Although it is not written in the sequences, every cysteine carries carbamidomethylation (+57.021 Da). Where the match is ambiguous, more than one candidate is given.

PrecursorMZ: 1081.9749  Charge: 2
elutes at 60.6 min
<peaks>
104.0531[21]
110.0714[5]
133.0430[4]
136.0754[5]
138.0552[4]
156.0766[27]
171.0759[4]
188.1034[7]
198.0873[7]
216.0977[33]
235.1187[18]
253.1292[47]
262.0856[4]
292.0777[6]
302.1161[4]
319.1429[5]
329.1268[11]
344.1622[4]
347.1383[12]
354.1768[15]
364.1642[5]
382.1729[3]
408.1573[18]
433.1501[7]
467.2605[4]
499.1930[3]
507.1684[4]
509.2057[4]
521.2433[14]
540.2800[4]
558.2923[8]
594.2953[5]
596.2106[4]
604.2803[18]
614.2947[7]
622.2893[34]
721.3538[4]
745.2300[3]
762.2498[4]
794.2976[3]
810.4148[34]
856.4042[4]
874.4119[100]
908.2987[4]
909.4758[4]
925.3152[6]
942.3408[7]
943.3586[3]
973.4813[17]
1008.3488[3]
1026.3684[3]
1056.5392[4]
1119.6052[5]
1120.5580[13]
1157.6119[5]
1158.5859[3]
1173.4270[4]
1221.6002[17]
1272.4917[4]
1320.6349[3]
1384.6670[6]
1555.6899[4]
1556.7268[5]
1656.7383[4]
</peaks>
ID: NTMCTGNYTFVPYM[Oxidation]ITPH, 99%
Theoretical neutral mass: 2161.9271 Da; Mass error: +3.8 ppm; Species: Homo sapiens; Residues whose order the peaks leave open: N1-T2, T5-N7, P12-Y13
Annotated peaks: {"y1": 156.0766, "y2": 253.1292, "y3": 354.1768, "y4": 467.2605, "y5": 614.2947, "y7": 874.4119, "y8": 973.4813, "y9": 1120.5580, "y10": 1221.6002, "y11": 1384.6670, "b2": 216.0977, "b3": 347.1383, "b4": 507.1684, "b8": 942.3408, "y2-H2O": 235.1187, "y7-CH4SO": 810.4148, "y7-H2O": 856.4042, "y8-CH4SO": 909.4758, "b2-H2O": 198.0873, "b3-H2O": 329.1268, "b7-NH3": 762.2498, "b8-NH3": 925.3152, "b9-NH3": 1026.3684, "b10-NH3": 1173.4270, "b11-NH3": 1272.4917, "a2": 188.1034, "a3": 319.1429, "int(CT)": 262.0856, "int(MC)": 292.0777, "int(PYM[Oxidation])": 408.1573, "int(CTGN)": 433.1501, "int(PYM[Oxidation]I)": 521.2433, "int(PYM[Oxidation]IT)": 622.2893, "Imm-M": 104.0531, "Imm-H": 110.0714, "Imm-C(cam)": 133.0430, "Imm-Y": 136.0754}

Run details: Sample organism: Homo sapiens. The study examines how the apoptosis signal-regulating kinase (ASK1, ASK2, ASK3) signalosome assembles and what its stoichiometry is in human cells under stress from the lipid electrophile 4-hydroxynonenal (HNE). Tagged and endogenous ASK proteins were immunoprecipitated from cells treated with HNE or ethanol vehicle, with control pull-downs and ASK1 siRNA knockdown, then analysed by targeted mass spectrometry with calibration curves. Complexes were also separated by size exclusion chromatography. The sample: tag: FLAG. The method of fragmentation was HCD.